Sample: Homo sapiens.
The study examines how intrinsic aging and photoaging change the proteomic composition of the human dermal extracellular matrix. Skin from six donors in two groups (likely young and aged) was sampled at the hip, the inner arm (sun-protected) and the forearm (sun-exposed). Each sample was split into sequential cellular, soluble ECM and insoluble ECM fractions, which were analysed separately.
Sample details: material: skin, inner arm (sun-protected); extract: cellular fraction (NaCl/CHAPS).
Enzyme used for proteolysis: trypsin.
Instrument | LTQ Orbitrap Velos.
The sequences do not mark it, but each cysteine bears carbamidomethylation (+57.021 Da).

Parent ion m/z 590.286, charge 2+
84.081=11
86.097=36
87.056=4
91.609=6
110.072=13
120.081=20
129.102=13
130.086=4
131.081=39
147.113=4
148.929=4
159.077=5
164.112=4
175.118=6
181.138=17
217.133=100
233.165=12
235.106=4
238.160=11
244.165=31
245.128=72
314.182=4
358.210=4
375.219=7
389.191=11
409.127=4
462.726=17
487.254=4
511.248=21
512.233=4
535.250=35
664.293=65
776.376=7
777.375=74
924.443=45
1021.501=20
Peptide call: SAPFIECHGR[+6.0201]
Probability: 0.99
Modified residues: a heavy SILAC label on R10 | Formula: C44[13C]6H76N16O15S | Theoretical neutral mass: 1178.5598 Da | Bond coverage: 8 of 9 | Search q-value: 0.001 | Order not shown by the fragments: S1-A2
Identified fragments:
  217.133 int(PF-CO)
  777.375 y6
  245.128 int(PF)
  664.293 y5
  924.443 y7
  131.081 a2
  86.097 immonium L/I
  535.250 y4
  511.248 y8 2+
  1021.501 y8
  120.081 immonium F
  181.138 y1
  462.726 y7 2+
  110.072 immonium H
  238.160 y2
  389.191 y6 2+
  375.219 y3
  159.077 b2
  487.254 int(PFIE)
  358.210 int(PFI)
  164.112 y1-NH3